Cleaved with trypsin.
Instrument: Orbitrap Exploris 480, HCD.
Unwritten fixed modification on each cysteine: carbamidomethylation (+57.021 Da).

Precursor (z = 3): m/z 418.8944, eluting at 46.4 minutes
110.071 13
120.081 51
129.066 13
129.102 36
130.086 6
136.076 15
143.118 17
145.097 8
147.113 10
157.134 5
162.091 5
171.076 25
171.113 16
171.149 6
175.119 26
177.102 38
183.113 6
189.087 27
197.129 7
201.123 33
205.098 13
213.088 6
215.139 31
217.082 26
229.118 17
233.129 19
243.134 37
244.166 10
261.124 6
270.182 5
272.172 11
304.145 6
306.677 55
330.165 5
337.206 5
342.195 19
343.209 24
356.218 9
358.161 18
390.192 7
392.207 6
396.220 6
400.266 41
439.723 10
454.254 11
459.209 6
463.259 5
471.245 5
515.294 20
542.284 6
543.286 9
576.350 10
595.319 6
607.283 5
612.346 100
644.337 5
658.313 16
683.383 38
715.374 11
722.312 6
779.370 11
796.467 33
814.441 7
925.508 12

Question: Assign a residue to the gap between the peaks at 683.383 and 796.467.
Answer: The gap comes to 113.084. The residue that fits is leucine or isoleucine (L/I), residue mass 113.084.

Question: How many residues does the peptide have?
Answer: Residue count: 11.

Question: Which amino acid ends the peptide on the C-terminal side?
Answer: It is arginine (R).

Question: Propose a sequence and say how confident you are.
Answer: TDLELAPDKPR
Chance of being right: 99%
Alternatives: none

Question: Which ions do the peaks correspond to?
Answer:
612.346: y5
306.677: y5++
400.266: y3
683.383: y6
243.134: int. LE
201.123: int. DL-CO
796.467: y7
215.139: int. LE-CO
189.087: a2
217.082: b2
175.119: y1
515.294: y4
342.195: y6++
358.161: int. DLE
229.118: int. DL
925.508: y8
272.172: y2
454.254: y8-H2O++
356.218: int. LEL
595.319: y5-NH3
213.088: int. PD
459.209: b4
463.259: y8++
471.245: int. DLEL
330.165: b3

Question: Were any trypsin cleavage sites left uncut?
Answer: There are none.